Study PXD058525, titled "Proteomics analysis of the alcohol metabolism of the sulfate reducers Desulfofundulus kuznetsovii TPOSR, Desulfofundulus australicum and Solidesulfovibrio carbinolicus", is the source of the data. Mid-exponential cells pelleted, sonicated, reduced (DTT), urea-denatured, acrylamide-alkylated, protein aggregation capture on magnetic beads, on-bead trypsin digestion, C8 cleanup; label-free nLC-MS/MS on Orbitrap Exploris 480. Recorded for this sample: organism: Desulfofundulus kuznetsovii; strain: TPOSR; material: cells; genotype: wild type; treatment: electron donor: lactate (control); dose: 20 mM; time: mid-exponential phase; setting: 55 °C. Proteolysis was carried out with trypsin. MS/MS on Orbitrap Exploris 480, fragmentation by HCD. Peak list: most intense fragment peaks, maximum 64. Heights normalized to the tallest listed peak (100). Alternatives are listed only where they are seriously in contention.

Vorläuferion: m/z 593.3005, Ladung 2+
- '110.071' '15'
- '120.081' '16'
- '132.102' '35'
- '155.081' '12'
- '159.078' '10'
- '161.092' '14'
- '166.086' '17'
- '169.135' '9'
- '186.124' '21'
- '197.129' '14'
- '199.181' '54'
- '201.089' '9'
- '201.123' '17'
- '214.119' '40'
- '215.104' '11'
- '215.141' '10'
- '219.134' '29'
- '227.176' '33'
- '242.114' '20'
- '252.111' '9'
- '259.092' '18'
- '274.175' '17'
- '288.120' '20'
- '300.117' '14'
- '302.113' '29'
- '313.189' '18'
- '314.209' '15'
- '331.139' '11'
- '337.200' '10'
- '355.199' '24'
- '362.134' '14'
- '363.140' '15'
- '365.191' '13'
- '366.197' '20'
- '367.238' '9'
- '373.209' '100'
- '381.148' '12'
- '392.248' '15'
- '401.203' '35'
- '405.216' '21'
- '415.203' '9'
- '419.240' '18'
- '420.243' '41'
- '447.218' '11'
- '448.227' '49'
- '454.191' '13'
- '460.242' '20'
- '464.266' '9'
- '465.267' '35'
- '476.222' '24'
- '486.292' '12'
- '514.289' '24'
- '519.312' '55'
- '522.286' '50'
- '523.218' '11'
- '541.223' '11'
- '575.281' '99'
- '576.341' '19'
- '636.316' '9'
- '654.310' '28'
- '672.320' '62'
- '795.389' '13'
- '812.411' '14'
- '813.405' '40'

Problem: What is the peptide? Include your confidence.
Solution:
1. ILSAEPDSPGSL (prob. 90%)

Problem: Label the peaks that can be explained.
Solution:
* 132.102 = y1
* 199.181 = a2
* 201.123 = y2-H2O
* 219.134 = y2
* 227.176 = b2
* 242.114 = SPG internal
* 288.120 = SAE internal
* 300.117 = PDS internal
* 314.209 = b3
* 355.199 = y4-H2O
* 367.238 = b4-H2O
* 373.209 = y4
* 401.203 = LSAE internal
* 454.191 = PDSPG internal
* 460.242 = y5
* 486.292 = a5
* 514.289 = b5
* 541.223 = PDSPGS internal
* 654.310 = y7-H2O
* 672.320 = y7
* 795.389 = b8-H2O
* 813.405 = b8

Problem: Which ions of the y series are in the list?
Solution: y1, y2, y4, y5 and y7.

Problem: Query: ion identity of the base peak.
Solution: m/z 373.209 represents y4, namely the last 4 residues (PGSL), charge 1+.